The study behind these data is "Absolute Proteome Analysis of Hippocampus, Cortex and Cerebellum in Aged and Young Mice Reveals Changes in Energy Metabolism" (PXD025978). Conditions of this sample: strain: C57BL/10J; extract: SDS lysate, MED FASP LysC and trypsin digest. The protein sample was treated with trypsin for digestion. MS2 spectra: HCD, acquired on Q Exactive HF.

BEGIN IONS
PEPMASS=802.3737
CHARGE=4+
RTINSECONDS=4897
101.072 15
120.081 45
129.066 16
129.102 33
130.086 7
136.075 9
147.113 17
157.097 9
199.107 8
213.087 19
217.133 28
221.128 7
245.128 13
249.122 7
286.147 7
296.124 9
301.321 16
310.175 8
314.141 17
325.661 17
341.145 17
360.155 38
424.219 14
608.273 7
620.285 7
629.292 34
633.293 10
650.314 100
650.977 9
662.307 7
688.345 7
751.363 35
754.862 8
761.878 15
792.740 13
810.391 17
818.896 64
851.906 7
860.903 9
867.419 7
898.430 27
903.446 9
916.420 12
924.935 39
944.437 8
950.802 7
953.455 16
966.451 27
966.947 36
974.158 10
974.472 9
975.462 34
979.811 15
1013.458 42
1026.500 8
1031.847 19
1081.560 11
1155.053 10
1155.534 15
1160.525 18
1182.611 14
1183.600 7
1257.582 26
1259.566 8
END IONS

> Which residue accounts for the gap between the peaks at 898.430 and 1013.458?
The observed gap, 115.028, agrees with the residue mass of aspartate (D), 115.027.

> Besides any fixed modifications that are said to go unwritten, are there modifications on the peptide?
No, there is none to report.

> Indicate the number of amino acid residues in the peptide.
It has 29 residues.

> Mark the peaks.
| m/z | ion |
|---|---|
| 101.072 | a2 |
| 120.081 | immonium F |
| 129.066 | b2 |
| 129.102 | y1-H2O |
| 130.086 | y1-NH3 |
| 136.075 | immonium Y |
| 147.113 | y1 |
| 199.107 | internal TP |
| 213.087 | internal PD |
| 217.133 | internal PF-CO |
| 221.128 | internal FT-CO |
| 245.128 | internal PF |
| 249.122 | internal FT |
| 310.175 | y2 |
| 325.661 | y5²⁺ |
| 341.145 | internal PEN |
| 360.155 | internal PFD |
| 424.219 | y3 |
| 608.273 | internal PFDFT |
| 620.285 | y10-H2O²⁺ |
| 629.292 | y10²⁺ |
| 633.293 | y5-NH3 |
| 650.314 | y5 |
| 751.363 | y6 |
| 761.878 | b15²⁺ |
| 810.391 | b16-NH3²⁺ |
| 818.896 | b16²⁺ |
| 867.419 | b17²⁺ |
| 898.430 | y7 |
| 916.420 | b18-NH3²⁺ |
| 924.935 | b18²⁺ |
| 966.451 | b27³⁺ |
| 966.947 | b19-NH3²⁺ |
| 975.462 | b19²⁺ |
| 1013.458 | y8 |
| 1081.560 | b11 |
| 1160.525 | y9 |
| 1182.611 | b12 |
| 1257.582 | y10 |

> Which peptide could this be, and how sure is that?
GAGGALFVHRDTPENNPDTPFDFTPENYK
Probability correct: 0.99

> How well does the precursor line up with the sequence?
The mass error is -2.6 ppm, as the calculated m/z is 802.3758.

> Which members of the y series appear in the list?
y1, y2, y3, y5, y6, y7, y8, y9 and y10.

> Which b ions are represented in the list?
b2, b11, b12, b15, b16, b17, b18, b19 and b27.

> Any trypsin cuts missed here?
Missed sites: 1, after R10.